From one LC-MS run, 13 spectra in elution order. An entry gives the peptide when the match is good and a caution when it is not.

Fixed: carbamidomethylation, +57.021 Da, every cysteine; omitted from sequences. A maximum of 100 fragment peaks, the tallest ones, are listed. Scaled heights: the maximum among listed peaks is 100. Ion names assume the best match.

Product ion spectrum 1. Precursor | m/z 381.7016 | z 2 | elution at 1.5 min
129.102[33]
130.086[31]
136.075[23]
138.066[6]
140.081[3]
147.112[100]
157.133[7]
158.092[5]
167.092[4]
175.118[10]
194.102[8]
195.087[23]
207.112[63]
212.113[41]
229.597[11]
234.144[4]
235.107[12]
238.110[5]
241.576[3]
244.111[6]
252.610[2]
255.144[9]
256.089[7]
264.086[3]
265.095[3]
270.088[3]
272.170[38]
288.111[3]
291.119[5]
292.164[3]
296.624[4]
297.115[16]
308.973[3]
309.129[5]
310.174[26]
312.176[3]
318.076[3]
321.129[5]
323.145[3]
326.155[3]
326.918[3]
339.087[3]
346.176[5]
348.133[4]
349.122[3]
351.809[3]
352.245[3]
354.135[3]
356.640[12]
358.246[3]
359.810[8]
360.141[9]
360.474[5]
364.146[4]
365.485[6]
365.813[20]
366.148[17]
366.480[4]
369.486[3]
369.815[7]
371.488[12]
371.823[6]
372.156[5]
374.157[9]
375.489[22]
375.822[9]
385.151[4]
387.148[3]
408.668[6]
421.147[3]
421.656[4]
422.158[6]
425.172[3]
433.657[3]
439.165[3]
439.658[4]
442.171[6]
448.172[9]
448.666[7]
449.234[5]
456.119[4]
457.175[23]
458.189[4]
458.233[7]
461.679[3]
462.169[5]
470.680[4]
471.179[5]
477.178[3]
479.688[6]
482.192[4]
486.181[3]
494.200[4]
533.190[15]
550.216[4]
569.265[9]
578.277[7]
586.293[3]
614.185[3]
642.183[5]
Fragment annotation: none
Proposed sequence: unassigned

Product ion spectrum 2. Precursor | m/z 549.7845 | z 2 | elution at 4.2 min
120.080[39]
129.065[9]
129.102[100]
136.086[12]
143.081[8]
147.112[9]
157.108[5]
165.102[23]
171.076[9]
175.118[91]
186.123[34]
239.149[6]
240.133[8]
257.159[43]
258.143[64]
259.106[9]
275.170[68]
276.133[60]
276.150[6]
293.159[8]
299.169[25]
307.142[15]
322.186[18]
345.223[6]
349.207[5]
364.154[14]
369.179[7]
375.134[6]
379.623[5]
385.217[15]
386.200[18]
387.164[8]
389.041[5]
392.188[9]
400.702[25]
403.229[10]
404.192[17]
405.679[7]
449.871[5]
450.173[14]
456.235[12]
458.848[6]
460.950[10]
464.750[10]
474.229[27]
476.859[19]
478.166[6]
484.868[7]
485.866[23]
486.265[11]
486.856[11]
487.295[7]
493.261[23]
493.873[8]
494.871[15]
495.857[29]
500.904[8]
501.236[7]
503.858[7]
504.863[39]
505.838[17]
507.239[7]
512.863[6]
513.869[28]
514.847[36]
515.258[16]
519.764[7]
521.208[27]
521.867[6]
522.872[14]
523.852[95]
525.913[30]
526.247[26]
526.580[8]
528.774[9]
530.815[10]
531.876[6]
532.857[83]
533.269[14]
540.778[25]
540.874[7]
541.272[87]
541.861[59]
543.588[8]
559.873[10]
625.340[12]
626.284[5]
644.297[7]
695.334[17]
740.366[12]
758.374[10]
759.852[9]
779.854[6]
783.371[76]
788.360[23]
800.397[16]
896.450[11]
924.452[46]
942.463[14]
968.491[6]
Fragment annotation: none
Proposed sequence: none found

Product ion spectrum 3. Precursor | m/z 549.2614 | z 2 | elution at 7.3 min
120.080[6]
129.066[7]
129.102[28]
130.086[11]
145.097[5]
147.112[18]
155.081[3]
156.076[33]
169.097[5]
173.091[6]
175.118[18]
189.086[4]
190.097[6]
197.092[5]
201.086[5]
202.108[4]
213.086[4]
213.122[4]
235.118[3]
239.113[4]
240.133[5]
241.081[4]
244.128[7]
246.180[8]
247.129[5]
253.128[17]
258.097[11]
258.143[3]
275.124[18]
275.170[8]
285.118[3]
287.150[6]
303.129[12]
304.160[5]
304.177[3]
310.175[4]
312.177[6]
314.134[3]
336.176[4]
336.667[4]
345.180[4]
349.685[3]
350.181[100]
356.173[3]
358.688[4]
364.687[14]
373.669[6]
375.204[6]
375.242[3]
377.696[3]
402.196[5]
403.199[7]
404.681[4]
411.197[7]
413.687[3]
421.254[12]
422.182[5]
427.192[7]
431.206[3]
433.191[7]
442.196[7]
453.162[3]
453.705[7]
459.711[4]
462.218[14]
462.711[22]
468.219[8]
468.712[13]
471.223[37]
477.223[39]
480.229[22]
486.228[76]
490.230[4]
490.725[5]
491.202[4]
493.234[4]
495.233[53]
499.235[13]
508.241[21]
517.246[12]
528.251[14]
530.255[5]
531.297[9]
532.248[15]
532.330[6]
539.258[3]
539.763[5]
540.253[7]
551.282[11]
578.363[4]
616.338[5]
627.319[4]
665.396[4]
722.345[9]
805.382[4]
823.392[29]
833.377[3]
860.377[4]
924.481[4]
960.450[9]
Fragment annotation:
* 175.118 = y1 +R
* 304.160 = y2 +E
* 722.345 = y6
* 823.392 = y7 +T
* 960.450 = y8 +H
* 275.124 = b2 +HH
* 805.382 = y7-H2O
* 247.129 = a2
* 540.253 = prec-H2O 2+
* 120.080 = immonium F
Proposed sequence: HHTAAFEER
Probability correct: 65%

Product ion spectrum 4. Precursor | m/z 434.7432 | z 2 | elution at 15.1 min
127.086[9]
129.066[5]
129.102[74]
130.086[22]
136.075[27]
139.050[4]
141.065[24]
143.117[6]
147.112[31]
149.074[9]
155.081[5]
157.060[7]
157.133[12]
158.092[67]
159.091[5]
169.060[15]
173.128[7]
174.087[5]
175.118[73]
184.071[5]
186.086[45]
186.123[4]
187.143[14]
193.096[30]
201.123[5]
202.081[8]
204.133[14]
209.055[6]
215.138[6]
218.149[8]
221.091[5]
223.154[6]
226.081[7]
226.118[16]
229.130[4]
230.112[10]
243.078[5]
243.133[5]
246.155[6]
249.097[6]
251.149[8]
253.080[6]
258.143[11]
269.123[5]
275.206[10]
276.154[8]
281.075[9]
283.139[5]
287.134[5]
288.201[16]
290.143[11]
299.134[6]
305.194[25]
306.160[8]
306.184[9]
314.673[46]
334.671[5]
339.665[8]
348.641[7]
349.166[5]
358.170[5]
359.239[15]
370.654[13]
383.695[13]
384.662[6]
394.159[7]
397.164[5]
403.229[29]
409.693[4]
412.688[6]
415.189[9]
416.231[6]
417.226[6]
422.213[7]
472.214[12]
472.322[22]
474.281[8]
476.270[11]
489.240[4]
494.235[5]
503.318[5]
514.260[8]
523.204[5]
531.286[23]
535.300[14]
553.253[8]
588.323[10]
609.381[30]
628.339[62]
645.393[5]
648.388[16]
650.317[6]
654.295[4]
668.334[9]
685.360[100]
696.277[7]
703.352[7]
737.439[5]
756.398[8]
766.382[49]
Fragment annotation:
* 175.118 = y1 +R
* 246.155 = y2 +A
* 359.239 = y3 +I
* 472.322 = y4 +L
* 609.381 = y5 +H
* 305.194 = y5 2+
* 737.439 = y6 +Q
* 397.164 = b3 +MQH
* 158.092 = y1-NH3
* 229.130 = y2-NH3
* 243.078 = b2-NH3
Proposed sequence: MQHLIAR
Probability correct: 90%
Looks chimeric with: NAGPQIDR, charge 2, m/z 435.72; its peaks: b2 186.086, y2 290.143, y3 403.229, y4 531.286, y5 628.339, y6 685.360, y7 756.398

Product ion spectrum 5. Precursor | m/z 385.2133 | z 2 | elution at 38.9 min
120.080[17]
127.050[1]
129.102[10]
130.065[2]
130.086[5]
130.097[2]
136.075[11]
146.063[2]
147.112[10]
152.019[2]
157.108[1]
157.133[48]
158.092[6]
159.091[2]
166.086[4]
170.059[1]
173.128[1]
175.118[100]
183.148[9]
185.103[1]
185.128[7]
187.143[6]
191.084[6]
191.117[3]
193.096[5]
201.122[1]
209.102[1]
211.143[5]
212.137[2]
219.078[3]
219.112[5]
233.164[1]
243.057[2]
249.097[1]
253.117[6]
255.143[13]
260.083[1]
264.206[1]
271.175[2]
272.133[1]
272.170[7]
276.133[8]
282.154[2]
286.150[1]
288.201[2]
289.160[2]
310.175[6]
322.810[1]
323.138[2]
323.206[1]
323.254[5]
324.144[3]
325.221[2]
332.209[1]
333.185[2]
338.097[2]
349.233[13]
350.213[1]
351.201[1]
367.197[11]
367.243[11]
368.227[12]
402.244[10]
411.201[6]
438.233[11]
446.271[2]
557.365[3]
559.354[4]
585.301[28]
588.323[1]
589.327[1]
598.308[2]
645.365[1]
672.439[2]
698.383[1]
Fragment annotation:
* 147.112 = y1 +K
* 310.175 = y2 +Y
* 367.197 = y3 +G
* 438.233 = y4 +A
* 585.301 = y5 +F
* 698.383 = y6 +I
* 185.128 = b2 +AI
* 129.102 = y1-H2O
* 130.086 = y1-NH3
* 157.133 = a2
* 276.133 = internal FAG
* 120.080 = immonium F
* 136.075 = immonium Y
Proposed sequence: AIFAGYK
Probability correct: 95%

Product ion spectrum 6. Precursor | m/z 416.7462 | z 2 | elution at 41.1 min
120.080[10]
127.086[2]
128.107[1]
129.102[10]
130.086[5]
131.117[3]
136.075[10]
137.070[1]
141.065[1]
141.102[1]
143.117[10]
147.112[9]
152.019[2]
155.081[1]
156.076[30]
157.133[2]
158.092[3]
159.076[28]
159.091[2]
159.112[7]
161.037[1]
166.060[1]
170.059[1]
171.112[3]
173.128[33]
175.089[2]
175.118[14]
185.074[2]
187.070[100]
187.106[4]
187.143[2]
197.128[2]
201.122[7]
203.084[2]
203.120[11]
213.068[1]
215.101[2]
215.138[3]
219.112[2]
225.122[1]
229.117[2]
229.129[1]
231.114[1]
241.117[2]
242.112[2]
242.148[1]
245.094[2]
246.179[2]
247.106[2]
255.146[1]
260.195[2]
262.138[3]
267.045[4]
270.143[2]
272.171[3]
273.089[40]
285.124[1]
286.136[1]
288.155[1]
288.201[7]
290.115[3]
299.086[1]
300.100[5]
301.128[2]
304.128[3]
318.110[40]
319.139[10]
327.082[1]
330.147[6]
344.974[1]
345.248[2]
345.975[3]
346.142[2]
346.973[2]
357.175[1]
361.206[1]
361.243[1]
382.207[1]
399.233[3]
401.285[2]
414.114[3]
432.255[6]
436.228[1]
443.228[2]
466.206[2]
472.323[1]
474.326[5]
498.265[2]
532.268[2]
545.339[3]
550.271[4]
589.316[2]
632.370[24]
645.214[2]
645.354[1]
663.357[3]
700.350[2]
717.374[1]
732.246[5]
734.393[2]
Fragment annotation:
* 175.118 = y1 +R
* 432.255 = y4 +SVA
* 545.339 = y5 +I
* 632.370 = y6 +S
* 201.122 = b2 +SI
* 288.155 = b3 +S
* 158.092 = y1-NH3
* 229.129 = y2-NH3
* 270.143 = b3-H2O
* 173.128 = a2
Proposed sequence: SISISVAR
Probability correct: 35%

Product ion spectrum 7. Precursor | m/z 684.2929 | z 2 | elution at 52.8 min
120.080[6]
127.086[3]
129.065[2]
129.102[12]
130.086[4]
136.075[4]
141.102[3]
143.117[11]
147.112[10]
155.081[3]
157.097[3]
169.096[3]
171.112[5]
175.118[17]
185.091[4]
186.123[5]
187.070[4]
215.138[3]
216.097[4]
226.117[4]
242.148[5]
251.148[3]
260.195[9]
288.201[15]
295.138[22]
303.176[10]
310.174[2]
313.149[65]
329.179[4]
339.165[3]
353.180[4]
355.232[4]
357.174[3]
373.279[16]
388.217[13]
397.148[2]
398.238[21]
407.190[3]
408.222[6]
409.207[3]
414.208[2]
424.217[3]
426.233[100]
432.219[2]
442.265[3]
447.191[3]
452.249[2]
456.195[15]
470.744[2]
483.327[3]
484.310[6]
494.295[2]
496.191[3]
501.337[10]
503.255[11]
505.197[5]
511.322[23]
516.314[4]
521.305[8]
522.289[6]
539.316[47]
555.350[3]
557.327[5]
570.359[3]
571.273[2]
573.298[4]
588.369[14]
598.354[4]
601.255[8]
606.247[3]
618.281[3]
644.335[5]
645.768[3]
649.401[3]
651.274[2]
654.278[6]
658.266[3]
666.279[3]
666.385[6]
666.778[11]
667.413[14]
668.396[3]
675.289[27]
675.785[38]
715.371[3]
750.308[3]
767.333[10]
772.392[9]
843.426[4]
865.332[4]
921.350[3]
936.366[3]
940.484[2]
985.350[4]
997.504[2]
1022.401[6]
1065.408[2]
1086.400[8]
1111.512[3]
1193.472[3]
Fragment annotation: none
Proposed sequence: unknown

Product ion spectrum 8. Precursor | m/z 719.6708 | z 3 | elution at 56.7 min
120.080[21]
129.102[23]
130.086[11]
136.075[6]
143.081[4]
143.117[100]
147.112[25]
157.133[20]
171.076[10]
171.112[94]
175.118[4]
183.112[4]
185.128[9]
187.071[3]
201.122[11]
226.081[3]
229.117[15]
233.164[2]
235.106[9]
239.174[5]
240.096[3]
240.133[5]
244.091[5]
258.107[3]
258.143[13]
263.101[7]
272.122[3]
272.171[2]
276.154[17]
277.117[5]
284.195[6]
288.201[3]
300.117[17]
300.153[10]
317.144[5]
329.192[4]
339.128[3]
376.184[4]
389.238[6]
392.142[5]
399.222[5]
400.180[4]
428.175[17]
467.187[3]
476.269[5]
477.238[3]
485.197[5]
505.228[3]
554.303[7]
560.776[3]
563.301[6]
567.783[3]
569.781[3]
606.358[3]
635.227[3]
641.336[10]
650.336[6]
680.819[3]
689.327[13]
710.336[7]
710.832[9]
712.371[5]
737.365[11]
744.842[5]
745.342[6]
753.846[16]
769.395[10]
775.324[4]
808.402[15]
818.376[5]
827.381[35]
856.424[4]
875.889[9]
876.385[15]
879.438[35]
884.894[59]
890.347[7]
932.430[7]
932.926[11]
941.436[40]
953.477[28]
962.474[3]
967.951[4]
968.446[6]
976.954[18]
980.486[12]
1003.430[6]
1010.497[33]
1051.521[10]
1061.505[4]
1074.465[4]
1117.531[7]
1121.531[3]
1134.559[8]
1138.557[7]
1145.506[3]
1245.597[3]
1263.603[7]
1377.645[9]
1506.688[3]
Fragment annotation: none
Proposed sequence: unidentified

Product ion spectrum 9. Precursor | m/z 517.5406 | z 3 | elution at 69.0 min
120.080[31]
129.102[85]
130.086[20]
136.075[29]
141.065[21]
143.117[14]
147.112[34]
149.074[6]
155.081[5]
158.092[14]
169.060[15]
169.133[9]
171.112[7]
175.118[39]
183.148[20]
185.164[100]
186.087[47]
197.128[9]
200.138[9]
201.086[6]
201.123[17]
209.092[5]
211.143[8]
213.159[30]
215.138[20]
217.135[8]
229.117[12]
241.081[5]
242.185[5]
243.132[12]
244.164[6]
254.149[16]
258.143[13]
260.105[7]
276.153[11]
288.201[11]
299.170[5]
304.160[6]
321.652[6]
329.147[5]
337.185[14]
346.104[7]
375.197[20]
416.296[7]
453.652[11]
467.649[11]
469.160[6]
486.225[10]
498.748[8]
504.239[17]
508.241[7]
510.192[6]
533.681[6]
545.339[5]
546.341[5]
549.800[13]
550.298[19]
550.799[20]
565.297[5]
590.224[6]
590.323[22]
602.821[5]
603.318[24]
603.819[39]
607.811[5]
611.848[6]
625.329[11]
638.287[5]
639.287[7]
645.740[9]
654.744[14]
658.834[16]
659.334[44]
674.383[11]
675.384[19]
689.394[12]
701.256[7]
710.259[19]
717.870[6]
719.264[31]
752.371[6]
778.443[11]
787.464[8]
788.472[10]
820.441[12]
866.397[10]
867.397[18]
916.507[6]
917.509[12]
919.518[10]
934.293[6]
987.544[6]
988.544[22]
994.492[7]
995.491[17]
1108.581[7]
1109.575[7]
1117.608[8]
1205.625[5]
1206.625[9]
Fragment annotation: none
Proposed sequence: no peptide assigned

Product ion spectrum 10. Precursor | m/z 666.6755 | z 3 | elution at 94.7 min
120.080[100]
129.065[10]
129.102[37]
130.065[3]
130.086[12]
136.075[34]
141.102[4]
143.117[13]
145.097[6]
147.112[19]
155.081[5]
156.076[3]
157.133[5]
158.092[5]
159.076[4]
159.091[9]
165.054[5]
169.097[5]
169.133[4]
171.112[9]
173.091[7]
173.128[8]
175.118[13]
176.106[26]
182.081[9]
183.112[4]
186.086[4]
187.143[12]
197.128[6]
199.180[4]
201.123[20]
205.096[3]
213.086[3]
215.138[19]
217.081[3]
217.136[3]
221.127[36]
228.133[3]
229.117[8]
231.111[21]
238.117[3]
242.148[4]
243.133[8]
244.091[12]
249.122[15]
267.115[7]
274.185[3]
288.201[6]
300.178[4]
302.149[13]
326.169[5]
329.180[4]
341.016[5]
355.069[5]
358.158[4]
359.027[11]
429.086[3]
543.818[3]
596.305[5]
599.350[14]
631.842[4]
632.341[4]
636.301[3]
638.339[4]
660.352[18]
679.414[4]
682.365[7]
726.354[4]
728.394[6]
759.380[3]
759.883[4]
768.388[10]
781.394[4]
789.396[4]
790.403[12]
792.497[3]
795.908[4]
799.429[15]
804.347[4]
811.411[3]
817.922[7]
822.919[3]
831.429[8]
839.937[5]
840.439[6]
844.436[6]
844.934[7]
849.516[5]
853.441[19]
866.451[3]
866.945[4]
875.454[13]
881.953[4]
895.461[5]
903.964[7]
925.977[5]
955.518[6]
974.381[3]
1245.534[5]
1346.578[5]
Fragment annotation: none
Proposed sequence: not identified

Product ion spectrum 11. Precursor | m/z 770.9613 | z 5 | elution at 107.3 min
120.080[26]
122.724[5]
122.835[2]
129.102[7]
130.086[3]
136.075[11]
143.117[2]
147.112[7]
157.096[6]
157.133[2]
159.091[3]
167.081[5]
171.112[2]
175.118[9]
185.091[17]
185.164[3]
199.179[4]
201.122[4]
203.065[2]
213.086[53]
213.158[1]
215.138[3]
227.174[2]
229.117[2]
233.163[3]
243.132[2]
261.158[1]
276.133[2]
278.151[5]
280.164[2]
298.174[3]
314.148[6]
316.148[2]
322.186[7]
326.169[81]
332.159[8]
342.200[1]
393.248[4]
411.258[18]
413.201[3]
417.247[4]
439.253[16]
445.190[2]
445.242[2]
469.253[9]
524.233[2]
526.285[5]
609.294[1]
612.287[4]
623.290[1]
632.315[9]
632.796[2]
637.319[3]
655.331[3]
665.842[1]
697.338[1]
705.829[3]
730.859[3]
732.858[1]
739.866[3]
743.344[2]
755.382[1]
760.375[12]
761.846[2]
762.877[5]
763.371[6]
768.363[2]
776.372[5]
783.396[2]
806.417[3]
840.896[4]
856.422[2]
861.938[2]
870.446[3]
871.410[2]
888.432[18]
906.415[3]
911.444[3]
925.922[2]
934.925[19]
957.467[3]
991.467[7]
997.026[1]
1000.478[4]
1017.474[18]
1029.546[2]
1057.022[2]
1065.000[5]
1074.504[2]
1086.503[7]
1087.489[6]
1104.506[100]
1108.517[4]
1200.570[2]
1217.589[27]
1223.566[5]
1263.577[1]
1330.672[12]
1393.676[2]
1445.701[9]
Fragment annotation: none
Proposed sequence: unassigned

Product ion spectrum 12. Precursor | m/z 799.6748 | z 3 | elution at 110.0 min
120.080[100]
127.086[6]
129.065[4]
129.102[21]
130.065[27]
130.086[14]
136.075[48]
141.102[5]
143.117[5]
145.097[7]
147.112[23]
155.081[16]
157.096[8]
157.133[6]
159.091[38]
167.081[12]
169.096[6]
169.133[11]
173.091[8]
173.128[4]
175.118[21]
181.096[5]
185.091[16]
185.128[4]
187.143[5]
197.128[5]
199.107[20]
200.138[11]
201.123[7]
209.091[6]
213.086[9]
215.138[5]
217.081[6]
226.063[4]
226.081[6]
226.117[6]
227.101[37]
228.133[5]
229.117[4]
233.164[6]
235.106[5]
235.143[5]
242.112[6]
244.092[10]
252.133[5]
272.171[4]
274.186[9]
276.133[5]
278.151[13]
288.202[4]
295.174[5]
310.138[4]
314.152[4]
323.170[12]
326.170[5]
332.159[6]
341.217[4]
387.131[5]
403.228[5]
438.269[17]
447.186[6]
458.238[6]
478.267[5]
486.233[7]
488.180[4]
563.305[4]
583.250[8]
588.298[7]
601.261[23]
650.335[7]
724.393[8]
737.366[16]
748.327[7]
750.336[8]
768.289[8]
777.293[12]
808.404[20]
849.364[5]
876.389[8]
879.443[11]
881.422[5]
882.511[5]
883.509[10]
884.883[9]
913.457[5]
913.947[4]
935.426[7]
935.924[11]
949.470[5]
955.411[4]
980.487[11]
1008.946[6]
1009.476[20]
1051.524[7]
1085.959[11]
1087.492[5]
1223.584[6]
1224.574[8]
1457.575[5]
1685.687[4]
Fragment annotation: none
Proposed sequence: not identified

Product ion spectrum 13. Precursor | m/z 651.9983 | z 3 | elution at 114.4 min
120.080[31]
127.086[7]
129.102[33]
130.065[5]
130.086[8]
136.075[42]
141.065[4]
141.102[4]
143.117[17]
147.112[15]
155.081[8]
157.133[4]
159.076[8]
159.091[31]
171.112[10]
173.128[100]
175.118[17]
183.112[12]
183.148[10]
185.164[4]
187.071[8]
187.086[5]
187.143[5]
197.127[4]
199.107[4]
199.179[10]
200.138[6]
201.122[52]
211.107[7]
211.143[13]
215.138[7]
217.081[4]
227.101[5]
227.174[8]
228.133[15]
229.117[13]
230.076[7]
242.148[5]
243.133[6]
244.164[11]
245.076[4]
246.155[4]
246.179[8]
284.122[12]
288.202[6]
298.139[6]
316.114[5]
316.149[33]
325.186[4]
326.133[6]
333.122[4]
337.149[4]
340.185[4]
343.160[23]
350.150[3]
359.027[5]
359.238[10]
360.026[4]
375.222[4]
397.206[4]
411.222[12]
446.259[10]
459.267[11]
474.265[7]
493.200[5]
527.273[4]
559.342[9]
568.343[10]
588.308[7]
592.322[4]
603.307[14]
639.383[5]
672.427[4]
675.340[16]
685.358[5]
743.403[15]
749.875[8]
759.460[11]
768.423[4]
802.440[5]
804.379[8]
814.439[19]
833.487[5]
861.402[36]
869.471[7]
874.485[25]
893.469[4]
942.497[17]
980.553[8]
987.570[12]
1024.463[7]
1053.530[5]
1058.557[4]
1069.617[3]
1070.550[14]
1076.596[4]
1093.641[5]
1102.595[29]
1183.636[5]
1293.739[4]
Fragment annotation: none
Proposed sequence: unknown

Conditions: Origin (species): Mus musculus. The study examines how pancreatic cancer-induced cachexia changes the active kinome of skeletal muscle. Mice received orthotopic pancreatic cancer cells or a sham surgery. Quadriceps muscle was collected when tumour-bearing mice showed cachexia and was profiled by kinase inhibitor bead enrichment and LC-MS/MS. Conditions of this sample: strain: C57BL/6J; material: quadriceps muscle; extract: multiplexed kinase inhibitor bead enrichment. Digestion was done with trypsin. Note that the data were acquired on Q Exactive HF with HCD fragmentation.